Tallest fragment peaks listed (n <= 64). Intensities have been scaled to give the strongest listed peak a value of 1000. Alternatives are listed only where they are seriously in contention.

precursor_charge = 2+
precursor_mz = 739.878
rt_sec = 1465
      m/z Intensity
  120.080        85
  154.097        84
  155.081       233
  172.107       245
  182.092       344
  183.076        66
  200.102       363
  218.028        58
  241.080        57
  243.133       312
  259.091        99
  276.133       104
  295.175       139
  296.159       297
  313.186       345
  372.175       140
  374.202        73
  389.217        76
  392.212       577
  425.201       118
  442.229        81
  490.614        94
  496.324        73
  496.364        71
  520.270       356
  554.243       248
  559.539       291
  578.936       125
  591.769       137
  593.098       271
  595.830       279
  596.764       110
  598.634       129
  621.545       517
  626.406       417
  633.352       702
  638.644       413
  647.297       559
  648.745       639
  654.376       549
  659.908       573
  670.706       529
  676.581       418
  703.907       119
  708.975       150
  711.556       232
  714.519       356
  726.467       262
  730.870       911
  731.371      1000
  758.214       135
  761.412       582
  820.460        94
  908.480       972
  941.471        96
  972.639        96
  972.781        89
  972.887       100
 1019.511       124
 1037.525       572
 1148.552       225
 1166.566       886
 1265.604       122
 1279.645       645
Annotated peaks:
| m/z | ion |
|---|---|
| 392.212 | y4 |
| 520.270 | y5 |
| 633.352 | y6 |
| 761.412 | y7 |
| 908.480 | y8 |
| 1037.525 | y9 |
| 1166.566 | y10 |
| 1279.645 | y11 |
| 200.102 | b2 |
| 313.186 | b3 |
| 442.229 | b4 |
| 374.202 | y4-H2O |
| 1019.511 | y9-H2O |
| 1148.552 | y10-H2O |
| 182.092 | b2-H2O |
| 183.076 | b2-NH3 |
| 295.175 | b3-H2O |
| 296.159 | b3-NH3 |
| 425.201 | b4-NH3 |
| 554.243 | b5-NH3 |
| 941.471 | b8-H2O |
| 172.107 | a2 |
| 730.870 | p-H2O++ |
| 241.080 | EE-H2O internal |
| 243.133 | LE internal |
| 259.091 | EE internal |
| 276.133 | FQ internal |
| 372.175 | LEE internal |
| 389.217 | FQL internal |
| 120.080 | F immonium |
| 731.371 | p-H2O++ isotope |
Sequence: QALEEFQLQSGTK, confident, 99%
Elemental formula: C64H103N17O23; Matched intensity: 57%; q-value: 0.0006; Protein match: Dynein heavy chain (SS50377_17131, V6LF91); Species: Spironucleus salmonicida; Precursor neutral mass: 1477.741 Da; Order not shown by the fragments: Q1-A2, S10-K13

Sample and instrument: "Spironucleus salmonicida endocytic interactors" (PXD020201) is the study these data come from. The sample analysed here came from Spironucleus salmonicida. Native anti-HA co-immunoprecipitation from wild-type and HA-CHC transgenic S. salmonicida trophozoites without cross-linking; SDS-PAGE, Instant blue staining, in-gel trypsin digestion; label-free LC-MS/MS on Orbitrap Fusion Lumos; Scaffold spectral-count filtering. Sample conditions: extract: native anti-HA co-immunoprecipitation eluate. enzyme=trypsin. Instrument: Orbitrap Fusion Lumos.